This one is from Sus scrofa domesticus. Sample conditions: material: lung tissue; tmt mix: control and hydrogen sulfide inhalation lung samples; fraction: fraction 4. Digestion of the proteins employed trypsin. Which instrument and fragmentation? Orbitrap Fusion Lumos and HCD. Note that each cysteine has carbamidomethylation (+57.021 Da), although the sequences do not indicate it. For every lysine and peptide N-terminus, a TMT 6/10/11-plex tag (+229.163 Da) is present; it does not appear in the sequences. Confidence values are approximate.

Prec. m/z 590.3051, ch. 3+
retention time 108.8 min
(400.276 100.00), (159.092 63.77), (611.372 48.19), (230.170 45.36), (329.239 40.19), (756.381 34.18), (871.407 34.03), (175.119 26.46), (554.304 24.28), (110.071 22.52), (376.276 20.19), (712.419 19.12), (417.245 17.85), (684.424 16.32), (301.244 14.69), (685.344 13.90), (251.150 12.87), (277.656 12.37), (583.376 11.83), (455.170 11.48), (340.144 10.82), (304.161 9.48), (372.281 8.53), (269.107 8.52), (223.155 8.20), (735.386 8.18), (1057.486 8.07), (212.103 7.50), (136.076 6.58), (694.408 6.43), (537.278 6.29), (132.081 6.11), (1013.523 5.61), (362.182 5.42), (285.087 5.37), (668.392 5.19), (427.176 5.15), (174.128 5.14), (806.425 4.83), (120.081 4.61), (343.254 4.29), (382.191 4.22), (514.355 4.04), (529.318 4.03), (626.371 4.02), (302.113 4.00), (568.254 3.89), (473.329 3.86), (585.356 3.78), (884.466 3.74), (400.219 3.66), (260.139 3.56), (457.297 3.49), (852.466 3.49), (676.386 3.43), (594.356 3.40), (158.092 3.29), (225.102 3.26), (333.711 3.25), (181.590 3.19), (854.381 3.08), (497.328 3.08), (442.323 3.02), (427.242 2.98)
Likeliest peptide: VAPNTWDAMHLER [0.99]
Monoisotopic mass: 1767.8929 Da
Mass error: +0.3 ppm
Share of listed intensity explained: 83%
Bonds covered: 12 of 12
Stretches of unproven order: none
Fragment matches: b2 400.276, W immonium 159.092, b4 611.372, whole tag 230.170, b1 329.239, y6 756.381, y7 871.407, y1 175.119, y4 554.304, H immonium 110.071, b5 712.419, y3 417.245, a5 684.424, a1 301.244, y5 685.344, internal HL 251.150, y4++ 277.656, a4 583.376, internal DAMH 455.170, internal AMH 340.144, y2 304.161, a2 372.281, internal MH 269.107, internal HL-CO 223.155, y8 1057.486, internal PN 212.103, b5-H2O 694.408, y4-NH3 537.278, b7 1013.523, internal MHL 382.191, internal WD 302.113, y3-NH3 400.219, y1-NH3 158.092, y7-NH3 854.381, b3 497.328